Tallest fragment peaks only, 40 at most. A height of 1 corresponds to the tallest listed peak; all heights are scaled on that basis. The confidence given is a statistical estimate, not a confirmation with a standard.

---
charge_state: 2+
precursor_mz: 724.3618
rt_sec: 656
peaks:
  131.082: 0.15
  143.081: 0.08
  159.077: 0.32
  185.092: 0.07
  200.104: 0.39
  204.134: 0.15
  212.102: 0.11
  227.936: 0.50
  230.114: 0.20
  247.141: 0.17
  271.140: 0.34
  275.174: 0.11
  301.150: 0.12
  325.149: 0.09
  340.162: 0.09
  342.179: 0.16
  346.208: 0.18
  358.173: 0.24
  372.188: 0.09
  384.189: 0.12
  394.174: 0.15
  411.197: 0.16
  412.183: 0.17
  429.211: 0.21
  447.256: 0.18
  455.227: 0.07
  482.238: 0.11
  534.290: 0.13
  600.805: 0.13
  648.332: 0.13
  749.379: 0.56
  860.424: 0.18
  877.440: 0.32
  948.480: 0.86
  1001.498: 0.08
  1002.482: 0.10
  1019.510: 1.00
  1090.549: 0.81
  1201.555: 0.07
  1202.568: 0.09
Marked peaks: y(2) 204.13; y(3) 275.17; y(4) 346.21; y(5) 447.26; y(6) 534.29; y(7) 648.33; y(8) 749.38; y(9) 877.44; y(10) 948.48; y(11) 1019.51; y(12) 1090.55; b(2) 159.08; b(3) 230.11; b(4) 358.17; b(5) 429.21; y(9)-NH3 860.42; y(11)-H2O 1001.50; y(11)-NH3 1002.48; y(13)-H2O 2+ 600.81; b(3)-H2O 212.10; b(4)-H2O 340.16; b(5)-H2O 411.20; b(5)-NH3 412.18; b(6)-H2O 482.24; a(2) 131.08; int AA 143.08; int AQ 200.10; int AAQ 271.14; int AQT 301.15; int AAQA 342.18; int AAQT 372.19
Potential peptides:
  SAAQAAAQTNSTAAGK (99%)
Modifications: none
Calculated mass: 1446.7063 Da
Error: +1.9 ppm

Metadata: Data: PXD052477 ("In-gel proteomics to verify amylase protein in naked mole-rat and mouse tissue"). Species in the dataset: Mus musculus and Heterocephalus glaber. Experimental condition: extract: in-gel tryptic digest. The digest was prepared with trypsin. Fragment spectra were generated by HCD and measured on Orbitrap Exploris 480.